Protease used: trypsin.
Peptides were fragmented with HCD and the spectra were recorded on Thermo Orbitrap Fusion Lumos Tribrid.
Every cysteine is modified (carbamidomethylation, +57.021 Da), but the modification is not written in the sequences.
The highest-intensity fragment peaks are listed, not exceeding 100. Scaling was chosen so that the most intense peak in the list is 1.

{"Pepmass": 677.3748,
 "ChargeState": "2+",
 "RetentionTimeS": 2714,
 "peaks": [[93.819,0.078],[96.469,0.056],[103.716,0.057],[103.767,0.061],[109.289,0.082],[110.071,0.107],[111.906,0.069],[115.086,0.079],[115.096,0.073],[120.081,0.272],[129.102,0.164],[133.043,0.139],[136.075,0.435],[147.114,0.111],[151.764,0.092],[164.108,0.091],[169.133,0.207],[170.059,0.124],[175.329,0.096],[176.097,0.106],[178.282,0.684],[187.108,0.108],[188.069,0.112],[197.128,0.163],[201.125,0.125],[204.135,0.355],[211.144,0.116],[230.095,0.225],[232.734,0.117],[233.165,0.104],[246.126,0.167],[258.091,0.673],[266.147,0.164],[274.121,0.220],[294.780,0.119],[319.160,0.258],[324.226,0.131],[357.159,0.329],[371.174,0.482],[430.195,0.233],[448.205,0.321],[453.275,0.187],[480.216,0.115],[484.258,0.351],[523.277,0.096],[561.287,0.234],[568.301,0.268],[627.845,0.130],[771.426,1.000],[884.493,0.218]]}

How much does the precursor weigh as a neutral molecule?
It is 1352.735 Da, since (m/z − 1.00728) × 2 gives that value.

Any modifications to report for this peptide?
Yes, the peptide has deamidation on N10.

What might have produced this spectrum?
VPCILPIIEN[+0.9840]GK (99%)

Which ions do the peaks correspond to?
147.114  y1
204.135  y2
319.160  y3
448.205  y4
561.287  y5
771.426  y7
884.493  y8
627.845  y11++
197.128  b2
357.159  b3
129.102  y1-H2O
187.108  y2-NH3
430.195  y4-H2O
169.133  a2
324.226  ILP internal
371.174  PCI internal
484.258  PCIL internal
568.301  PIIEN[+0.9840] internal
133.043  imm C(cam)

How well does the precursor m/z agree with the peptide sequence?
Calc. m/z 677.3760, error -1.7 ppm.

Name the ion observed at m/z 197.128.
mz=197.128; ion=b2; description=the first 2 residues (VP), charge 1+